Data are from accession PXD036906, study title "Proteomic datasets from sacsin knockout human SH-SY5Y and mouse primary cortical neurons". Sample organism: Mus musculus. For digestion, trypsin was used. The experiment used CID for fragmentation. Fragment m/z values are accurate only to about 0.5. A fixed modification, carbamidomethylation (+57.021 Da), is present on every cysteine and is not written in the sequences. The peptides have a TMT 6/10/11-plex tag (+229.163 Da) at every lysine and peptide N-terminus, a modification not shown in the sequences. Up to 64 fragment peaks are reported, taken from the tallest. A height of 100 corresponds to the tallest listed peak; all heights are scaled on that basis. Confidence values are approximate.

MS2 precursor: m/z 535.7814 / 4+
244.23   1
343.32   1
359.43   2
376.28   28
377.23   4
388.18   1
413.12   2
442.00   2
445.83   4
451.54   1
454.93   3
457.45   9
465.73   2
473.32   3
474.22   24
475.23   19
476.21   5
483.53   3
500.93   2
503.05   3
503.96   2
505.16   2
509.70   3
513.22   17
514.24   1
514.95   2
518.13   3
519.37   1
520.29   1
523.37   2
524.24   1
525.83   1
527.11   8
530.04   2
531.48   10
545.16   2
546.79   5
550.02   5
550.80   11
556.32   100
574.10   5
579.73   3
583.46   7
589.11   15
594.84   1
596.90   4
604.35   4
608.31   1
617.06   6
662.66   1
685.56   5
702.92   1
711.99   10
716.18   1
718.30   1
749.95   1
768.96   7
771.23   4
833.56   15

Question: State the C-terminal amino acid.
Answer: That is lysine (K).

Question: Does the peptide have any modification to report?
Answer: No reportable modification.

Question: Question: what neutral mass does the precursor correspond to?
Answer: By the relation M = (m/z − 1.00728) × 4, M is 2139.096 Da.

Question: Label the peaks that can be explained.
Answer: 376.28 y1 | 377.23 y1 iso1 | 457.45 y10+++ | 474.22 b2 | 513.22 b12+++ | 531.48 prec-H2O++++ | 545.16 b3 | 556.32 y13+++ or b13+++ | 604.35 y3 | 617.06 y9++ | 685.56 y10++ | 711.99 b11++ | 768.96 b12++ | 833.56 b13++

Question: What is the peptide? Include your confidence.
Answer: EDAPEHGRDSVNEVK
Chance of being right: 99%

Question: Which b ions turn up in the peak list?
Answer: b2, b3, b11, b12 and b13.

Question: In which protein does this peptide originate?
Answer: Putative E3 ubiquitin-protein ligase UBR7 (Ubr7, Q8BU04), residues 238 to 252.